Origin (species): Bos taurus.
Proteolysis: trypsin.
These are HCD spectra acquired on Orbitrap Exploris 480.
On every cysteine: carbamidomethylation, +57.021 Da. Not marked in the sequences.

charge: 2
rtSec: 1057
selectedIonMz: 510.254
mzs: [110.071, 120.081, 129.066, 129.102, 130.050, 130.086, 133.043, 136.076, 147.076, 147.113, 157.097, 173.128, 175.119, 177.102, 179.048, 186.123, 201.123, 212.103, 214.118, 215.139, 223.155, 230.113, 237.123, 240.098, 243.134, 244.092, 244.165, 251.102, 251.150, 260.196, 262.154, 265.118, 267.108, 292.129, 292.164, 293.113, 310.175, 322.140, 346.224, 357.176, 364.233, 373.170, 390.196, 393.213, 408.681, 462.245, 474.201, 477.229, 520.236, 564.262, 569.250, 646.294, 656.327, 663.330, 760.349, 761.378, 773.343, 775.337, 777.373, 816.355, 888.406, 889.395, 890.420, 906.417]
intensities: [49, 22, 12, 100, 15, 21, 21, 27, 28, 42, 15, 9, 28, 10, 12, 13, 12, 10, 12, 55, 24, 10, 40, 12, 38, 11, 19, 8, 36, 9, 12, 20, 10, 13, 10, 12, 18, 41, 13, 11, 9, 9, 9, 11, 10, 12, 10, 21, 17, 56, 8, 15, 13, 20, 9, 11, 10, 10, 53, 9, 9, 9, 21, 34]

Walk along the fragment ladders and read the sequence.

The precursor sits at m/z 510.254 with charge 2+, so the neutral mass is 1018.493 Da.

y series, reading in from the C-terminus, initial value water plus a proton (19.018):
y1 147.113: +128.095 = K
y3 390.196: +243.083 = a gap that fits D + Q, or E + N, or G + W (order open)
y4 477.229: +87.033 = S
y5 564.262: +87.033 = S
y6 663.330: +99.068 = V
y7 777.373: +114.043 = N
y8 906.417: +129.044 = E
MH+ - last y ion: 113.08 = L/I

b ladder from the N-terminus, baseline proton = 1.007:
b2 243.134: +242.127 = a gap that fits E + L/I, or K + N (order open)
b3 357.176: +114.042 = N

Combined: LENVSS<243.083>K. These steps give only the mass of each gap. L is written for L/I.

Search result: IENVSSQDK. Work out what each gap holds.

243.083: QD, 243.086 by calculation
Whole peptide: calculated 1018.493 Da, measured 1018.493.

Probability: 0.99
Identified fragments: 129.102 [y1-18], 130.086 [y1-17], 147.113 [y1], 215.139 [a2], 230.113 [y4-18^2+], 243.134 [b2], 357.176 [b3], 373.170 [y3-17], 390.196 [y3], 477.229 [y4], 564.262 [y5], 663.330 [y6], 760.349 [y7-17], 777.373 [y7], 888.406 [y8-18], 889.395 [y8-17], 906.417 [y8]